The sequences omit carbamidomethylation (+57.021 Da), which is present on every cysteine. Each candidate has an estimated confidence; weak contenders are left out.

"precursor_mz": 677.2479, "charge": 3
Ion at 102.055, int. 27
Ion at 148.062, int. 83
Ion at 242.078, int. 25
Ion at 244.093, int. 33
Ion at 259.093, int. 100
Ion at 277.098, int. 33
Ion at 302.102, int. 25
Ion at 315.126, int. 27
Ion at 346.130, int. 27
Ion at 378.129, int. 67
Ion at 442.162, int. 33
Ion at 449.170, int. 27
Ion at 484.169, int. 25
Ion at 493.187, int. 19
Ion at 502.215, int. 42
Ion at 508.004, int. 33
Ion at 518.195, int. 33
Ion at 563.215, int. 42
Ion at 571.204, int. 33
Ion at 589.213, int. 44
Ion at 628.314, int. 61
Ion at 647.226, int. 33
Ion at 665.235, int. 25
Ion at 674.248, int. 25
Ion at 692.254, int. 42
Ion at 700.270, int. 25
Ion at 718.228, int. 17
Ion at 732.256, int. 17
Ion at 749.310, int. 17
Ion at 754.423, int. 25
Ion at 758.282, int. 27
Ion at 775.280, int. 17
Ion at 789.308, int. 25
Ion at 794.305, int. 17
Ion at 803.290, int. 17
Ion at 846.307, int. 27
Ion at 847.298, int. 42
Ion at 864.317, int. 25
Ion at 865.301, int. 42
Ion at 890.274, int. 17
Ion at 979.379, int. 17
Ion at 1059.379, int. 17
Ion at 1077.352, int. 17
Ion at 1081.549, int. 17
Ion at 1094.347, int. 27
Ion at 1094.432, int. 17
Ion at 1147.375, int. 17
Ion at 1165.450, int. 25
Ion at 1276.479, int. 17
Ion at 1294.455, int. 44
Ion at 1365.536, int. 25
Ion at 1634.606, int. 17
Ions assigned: 148.062 y1; 277.098 y2; 493.187 y4; 665.235 y6; 865.301 y8; 378.129 b3; 449.170 b4; 563.215 b5; 692.254 b6; 979.379 b9; 1165.450 b11; 1294.455 b12; 1365.536 b13; 259.093 y2-H2O; 647.226 y6-H2O; 1634.606 y16-H2O; 674.248 b6-H2O; 775.280 b7-H2O; 847.298 b8-NH3; 1077.352 b10-NH3; 1276.479 b12-H2O; 244.093 int NE; 302.102 int ADD; 346.130 int SEE; 102.055 E immonium
Candidates: {"DDFANETADDAEAGDSEEE": "99%"}
PTMs: none | Calculated mass: 2028.7192 Da | Backbone bonds with an ion: 11 of 18 | Protein: Small ribosomal subunit protein bS6 (rpsF, P02358) | Location: 114-132 | Protein's organism: Escherichia coli | Measured neutral mass: 2028.722 Da | Specificity: one end was not made by the enzyme

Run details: The origin of the sample is Escherichia coli. Experimental condition: extract: phosphopeptide enrichment. The protease used was trypsin. Instrument = TripleTOF 5600.